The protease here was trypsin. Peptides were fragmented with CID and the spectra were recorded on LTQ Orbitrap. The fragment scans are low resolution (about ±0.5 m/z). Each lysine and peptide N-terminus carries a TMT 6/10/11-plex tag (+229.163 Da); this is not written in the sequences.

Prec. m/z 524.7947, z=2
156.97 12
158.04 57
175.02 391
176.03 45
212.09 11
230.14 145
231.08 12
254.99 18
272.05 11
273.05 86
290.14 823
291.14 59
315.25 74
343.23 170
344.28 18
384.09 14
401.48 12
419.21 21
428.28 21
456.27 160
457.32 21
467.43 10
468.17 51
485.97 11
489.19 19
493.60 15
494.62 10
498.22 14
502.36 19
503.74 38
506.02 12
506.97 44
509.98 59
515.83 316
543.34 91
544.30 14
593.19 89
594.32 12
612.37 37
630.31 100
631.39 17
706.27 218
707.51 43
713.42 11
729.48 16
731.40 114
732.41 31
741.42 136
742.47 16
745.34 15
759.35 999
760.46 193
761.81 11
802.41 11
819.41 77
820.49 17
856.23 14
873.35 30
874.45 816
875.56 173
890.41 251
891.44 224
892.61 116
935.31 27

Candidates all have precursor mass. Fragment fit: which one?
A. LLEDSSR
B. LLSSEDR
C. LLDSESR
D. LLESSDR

The answer is LLSSEDR, option B. b and y ion matches: 6 for A, 12 for B, 6 for C and 8 for D.

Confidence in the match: 99%
Peak identities: b5 (759.35); y2 (290.14); b6 (874.45); y1 (175.02); parent-H2O++ (515.83); y6 (706.27); b5 isotope (760.46); b6 isotope (875.56); b1 (343.23); b2 (456.27); b5-H2O (741.42); a5 (731.40); b4 (630.31); b3 (543.34); y5 (593.19); y2-NH3 (273.05); a1 (315.25); y1-NH3 (158.04); b4-H2O (612.37); b2 isotope (457.32); a2 (428.28); y3 (419.21); b4 isotope (631.39); b5-H2O isotope (742.47); b3 isotope (544.30); y5 isotope (594.32)